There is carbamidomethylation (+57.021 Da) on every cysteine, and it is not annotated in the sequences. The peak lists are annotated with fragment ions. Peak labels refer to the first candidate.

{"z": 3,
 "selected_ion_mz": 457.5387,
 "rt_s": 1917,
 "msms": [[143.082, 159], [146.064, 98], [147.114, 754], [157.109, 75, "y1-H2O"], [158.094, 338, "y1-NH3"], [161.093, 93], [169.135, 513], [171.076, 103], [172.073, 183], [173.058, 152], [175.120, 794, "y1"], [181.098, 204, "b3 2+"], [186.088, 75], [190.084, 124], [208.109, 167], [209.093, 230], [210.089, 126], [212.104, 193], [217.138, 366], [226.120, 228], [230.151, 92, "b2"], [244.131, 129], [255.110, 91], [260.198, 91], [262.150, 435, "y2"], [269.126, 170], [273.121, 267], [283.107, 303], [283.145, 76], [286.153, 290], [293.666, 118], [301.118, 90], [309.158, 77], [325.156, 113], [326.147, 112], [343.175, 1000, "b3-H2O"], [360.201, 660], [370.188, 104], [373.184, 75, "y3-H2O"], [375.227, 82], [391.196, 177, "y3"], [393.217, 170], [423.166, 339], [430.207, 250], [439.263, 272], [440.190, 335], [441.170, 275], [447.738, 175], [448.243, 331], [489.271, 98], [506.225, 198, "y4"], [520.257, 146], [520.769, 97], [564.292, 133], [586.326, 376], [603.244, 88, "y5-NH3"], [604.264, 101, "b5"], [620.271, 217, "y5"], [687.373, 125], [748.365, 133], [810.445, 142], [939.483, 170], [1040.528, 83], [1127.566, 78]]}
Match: TKMENFNDESR (prob. 0.90)
Modifications: none
Calculated monoisotopic mass: 1369.5932 Da
Mass error: +0.8 ppm
Cleavages seen: 8 of 10
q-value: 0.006
Stretches of unproven order: T1-K2, E4-N5

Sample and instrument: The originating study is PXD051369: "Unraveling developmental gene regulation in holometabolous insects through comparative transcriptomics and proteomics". Sample origin: Bombyx mori. The sample: material: whole animal; time: egg, freshly laid (white); stage: egg. The sample was digested using trypsin. Mass spectrometer Orbitrap Exploris 480, fragmentation HCD.